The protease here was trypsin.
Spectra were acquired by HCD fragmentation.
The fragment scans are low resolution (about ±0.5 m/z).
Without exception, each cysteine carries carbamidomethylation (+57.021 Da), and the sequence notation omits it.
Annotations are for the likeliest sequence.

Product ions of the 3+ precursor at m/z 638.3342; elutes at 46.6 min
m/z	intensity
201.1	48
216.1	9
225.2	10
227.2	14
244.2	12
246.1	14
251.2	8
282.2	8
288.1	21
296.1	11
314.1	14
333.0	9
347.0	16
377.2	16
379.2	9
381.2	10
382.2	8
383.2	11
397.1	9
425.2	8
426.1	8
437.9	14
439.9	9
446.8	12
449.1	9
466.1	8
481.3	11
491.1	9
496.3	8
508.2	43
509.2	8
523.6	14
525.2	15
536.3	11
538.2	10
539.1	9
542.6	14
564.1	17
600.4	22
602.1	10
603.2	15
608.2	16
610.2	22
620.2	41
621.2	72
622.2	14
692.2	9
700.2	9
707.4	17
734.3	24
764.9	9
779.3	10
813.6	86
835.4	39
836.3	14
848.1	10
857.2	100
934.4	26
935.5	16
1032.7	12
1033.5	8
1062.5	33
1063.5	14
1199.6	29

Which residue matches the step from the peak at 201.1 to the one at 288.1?
Here the gap is 87.0, a match for serine (S) with its residue mass of 87.0.

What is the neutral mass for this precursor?
First m/z − 1.00728, then × 3: 1911.981 Da.

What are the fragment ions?
377.2 y3, 508.2 y4, 621.2 y5, 734.3 y6, 835.4 y7, 934.4 y8, 1062.5 y9, 1199.6 y10, 600.4 y10 2+, 700.2 y12 2+, 764.9 y13 2+, 813.6 y14 2+, 857.2 y15 2+, 201.1 b2, 288.1 b3, 481.3 b9-H2O 2+, 509.2 y4 M+1, 622.2 y5 M+1, 836.3 y7 M+1, 935.5 y8 M+1, 1063.5 y9 M+1

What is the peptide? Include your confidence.
1. SLSPESLHQVTILMSDR - 99%

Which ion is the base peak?
What appears at m/z 857.2 is y15 2+, namely the last 15 residues (SPESLHQVTILMSDR), charge 2+.